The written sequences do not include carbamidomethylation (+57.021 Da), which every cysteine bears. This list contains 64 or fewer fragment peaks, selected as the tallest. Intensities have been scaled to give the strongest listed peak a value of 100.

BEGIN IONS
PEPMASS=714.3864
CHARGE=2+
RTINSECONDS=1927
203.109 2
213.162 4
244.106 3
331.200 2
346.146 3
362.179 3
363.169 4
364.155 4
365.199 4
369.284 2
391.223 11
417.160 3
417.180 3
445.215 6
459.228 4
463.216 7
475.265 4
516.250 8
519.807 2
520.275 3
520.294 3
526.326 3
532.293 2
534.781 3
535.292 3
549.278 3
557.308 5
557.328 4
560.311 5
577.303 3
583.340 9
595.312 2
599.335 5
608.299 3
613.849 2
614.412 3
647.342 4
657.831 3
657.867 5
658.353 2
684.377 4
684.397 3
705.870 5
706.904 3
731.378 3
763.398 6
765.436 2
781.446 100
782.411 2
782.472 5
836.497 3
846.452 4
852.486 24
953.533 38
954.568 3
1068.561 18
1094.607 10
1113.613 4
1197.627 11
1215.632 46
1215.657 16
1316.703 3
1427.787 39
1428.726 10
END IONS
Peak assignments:
213.16,b2
346.15,FDT-H2O internal
364.16,FDT internal
391.22,y7(2+)
475.27,b4
520.28,b10(2+)
526.33,y4
534.78,y10(2+)
583.34,y5
608.30,y11(2+)
647.34,b6
657.83,y12(2+)
684.38,y6
705.87,parent-NH3(2+)
781.45,y7
852.49,y8
953.53,y9
1068.56,y10
1197.63,y11-H2O
1215.63,y11
1427.79,parent
Candidates:
1. IVFDTAPTGHTLR (firm)
Modifications: none; Elemental formula: C64H102N18O19; Calculated mass: 1426.7569 Da; Error: +1.0 ppm; Residues whose order the peaks leave open: T11-R13

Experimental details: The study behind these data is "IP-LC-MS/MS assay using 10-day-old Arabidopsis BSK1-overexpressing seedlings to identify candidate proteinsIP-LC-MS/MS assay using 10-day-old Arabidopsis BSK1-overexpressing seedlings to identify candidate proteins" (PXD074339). Sample organism: Arabidopsis thaliana. Sample details: material: seedlings; time: 10 days; extract: anti-GFP immunoprecipitation. The proteins were cleaved with trypsin. Acquisition details: instrument timsTOF Pro, fragmentation CID.